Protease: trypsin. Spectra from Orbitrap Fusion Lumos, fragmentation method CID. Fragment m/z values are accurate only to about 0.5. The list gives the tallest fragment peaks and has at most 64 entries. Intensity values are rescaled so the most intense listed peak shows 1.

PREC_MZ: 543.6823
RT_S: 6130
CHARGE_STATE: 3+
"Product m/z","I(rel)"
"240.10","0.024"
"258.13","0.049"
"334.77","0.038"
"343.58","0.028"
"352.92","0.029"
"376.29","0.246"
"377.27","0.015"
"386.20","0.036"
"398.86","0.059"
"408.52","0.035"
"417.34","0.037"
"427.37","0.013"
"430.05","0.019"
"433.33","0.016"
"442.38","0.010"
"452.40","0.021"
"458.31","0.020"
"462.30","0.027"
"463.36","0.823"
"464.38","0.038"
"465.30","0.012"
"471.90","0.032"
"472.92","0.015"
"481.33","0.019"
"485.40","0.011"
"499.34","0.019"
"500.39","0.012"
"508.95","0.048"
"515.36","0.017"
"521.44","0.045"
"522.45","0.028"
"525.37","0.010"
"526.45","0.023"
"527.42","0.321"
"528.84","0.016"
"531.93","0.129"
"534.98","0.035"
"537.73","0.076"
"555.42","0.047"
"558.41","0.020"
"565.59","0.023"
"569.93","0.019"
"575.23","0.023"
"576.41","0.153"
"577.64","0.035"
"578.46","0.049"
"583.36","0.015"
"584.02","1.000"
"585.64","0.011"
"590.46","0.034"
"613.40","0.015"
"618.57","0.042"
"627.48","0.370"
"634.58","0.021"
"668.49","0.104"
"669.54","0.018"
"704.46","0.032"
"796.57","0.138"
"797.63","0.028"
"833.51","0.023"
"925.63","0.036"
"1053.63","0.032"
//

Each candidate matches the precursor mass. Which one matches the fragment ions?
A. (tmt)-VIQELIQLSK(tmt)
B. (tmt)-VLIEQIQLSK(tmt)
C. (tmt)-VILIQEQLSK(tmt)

(C)
Matches among the b and y ions: 9 for A, 11 for B and 15 for C.

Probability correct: 0.99
Marked peaks: 376.29 = y1 | 377.27 = y1 isotope | 398.86 = b5(2+) | 417.34 = y5(2+) | 463.36 = y2 | 464.38 = y2 isotope | 527.42 = a3 or b7(2+) | 555.42 = b3 | 576.41 = y3 | 584.02 = b8(2+) | 627.48 = b9(2+) | 668.49 = b4 | 669.54 = b4 isotope | 704.46 = y4 | 796.57 = b5 | 797.63 = b5 isotope | 833.51 = y5 | 925.63 = b6 | 1053.63 = b7